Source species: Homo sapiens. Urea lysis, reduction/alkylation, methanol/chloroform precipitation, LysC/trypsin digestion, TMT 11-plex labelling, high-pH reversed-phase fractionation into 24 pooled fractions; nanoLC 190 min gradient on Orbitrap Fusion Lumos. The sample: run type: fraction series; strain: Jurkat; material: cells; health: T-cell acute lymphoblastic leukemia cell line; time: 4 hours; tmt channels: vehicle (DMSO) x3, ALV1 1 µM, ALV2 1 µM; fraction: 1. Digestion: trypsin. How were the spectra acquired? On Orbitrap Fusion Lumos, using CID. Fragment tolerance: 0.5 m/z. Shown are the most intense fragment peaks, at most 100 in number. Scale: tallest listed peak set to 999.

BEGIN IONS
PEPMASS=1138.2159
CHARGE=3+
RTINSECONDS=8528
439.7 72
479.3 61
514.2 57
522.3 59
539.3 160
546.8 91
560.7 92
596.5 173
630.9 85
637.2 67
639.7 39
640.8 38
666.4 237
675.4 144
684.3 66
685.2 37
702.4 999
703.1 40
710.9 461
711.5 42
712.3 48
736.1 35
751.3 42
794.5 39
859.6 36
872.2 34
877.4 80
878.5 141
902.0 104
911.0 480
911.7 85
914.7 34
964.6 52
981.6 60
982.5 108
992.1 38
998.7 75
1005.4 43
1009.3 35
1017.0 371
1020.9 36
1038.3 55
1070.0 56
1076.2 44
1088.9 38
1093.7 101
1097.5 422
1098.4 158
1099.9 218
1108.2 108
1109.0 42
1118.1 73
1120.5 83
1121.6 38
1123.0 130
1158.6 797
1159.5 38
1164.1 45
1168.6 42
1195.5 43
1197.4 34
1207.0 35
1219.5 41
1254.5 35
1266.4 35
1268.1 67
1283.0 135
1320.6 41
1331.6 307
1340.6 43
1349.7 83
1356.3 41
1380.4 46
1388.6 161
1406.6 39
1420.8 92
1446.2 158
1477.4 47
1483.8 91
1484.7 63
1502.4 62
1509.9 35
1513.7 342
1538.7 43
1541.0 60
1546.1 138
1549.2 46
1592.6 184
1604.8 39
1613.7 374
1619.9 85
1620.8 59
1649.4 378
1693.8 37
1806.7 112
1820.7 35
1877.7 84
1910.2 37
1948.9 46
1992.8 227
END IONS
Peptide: (tmt)-HFPPAVIEASAAPSSEPDPDAPPSNDSIAEAP, probability 99%
Modifications: a TMT 6/10/11-plex tag on the N-terminus
Precursor error: -1.5 ppm
Intensity explained: 61%
Bond coverage: 16 of 31
Taxon: Homo sapiens
Assignments:
b6^2+: 439.7
b2: 514.2
b8^2+: 560.7
b9^2+: 596.5
b11^2+: 675.4
y7-18: 684.3
y7-18 M+1: 685.2
y7: 702.4
b12^2+: 710.9
b6: 878.5
b16-18^2+: 902.0
b16^2+: 911.0
y10-18: 982.5
b18^2+: 1017.0
y11: 1097.5
y11 M+1: 1098.4
b8: 1120.5
b8 M+1: 1121.6
b20^2+: 1123.0
b21^2+: 1158.6
y12: 1168.6
b22^2+: 1207.0
b11-18: 1331.6
b11: 1349.7
b25^2+: 1356.3
b12: 1420.8
b28^2+: 1513.7
b29^2+: 1549.2
y16: 1592.6
b30^2+: 1613.7
b31^2+: 1649.4
y20: 1992.8